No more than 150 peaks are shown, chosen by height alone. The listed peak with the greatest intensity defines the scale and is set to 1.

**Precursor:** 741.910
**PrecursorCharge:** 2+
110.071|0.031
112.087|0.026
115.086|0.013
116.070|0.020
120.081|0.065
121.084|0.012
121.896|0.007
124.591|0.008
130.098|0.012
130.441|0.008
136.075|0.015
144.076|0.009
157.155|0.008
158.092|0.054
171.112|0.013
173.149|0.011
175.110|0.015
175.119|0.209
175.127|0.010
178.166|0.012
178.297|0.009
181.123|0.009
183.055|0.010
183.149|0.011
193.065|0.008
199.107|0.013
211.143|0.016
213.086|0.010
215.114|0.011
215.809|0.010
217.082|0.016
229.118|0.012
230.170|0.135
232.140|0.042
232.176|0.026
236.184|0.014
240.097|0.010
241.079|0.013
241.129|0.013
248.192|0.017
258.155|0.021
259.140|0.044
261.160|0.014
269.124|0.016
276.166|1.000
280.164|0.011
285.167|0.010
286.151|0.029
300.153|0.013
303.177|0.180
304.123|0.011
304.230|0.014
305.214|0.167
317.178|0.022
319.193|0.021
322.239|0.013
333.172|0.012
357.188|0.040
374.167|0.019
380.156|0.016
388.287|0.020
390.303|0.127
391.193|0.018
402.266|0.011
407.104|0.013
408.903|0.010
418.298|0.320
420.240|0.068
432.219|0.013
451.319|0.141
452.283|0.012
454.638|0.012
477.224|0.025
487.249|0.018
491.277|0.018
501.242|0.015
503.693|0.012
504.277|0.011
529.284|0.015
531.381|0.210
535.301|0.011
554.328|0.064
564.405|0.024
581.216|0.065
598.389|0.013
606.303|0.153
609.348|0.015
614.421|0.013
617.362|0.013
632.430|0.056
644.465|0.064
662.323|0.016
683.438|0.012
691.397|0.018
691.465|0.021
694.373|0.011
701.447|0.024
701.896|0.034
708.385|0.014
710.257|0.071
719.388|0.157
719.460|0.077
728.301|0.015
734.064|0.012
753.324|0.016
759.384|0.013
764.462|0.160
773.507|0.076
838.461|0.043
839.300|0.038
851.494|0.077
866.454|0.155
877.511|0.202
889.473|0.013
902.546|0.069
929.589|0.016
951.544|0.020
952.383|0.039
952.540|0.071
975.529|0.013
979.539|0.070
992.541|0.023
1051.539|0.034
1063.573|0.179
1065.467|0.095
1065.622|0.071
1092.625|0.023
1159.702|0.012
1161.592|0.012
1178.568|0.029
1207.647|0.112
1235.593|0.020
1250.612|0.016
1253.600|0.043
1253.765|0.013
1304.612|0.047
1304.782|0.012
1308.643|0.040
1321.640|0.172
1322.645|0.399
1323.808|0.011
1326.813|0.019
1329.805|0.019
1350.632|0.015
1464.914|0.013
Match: [TMTpro]-DADLFLLDTR
Confidence: 99%
Formula: C60[13C]7H108N14[15N]2O21
Calculated monoisotopic mass: 1481.8050 Da
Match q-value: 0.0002
From protein: Bone morphogenetic protein 5 (Bmp5, P49003)
Observed mass: 1481.805 Da
Order not shown by the fragments: none
Peak labels:
112.087 R-NH3 immonium
120.081 F immonium
121.084 F immonium M+1
158.092 y1-NH3
175.119 y1
258.155 y2-H2O
259.140 y2-NH3
276.166 y2
300.153 int(ADL)
305.214 tag ion
374.167 y3-NH3
391.193 y3
420.240 b1
487.249 y4-NH3
491.277 b2
504.277 y4
606.303 b3
617.362 y5
691.397 a4
719.388 b4
838.461 a5
866.454 b5
877.511 y7
951.544 a6
979.539 b6
992.541 y8
1063.573 y9
1092.625 b7
1207.647 b8

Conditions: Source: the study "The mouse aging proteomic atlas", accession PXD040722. Species: Mus musculus. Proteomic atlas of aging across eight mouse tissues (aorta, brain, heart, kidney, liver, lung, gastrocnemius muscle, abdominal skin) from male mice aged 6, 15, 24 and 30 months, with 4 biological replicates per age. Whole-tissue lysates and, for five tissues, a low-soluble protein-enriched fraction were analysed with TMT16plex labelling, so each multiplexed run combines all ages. Sample details: strain: C57BL/6J; genotype: wild type; mixed in run: ages 6, 15, 24 and 30 months. The protein sample was treated with trypsin for digestion. Spectrometer: Orbitrap Fusion Lumos.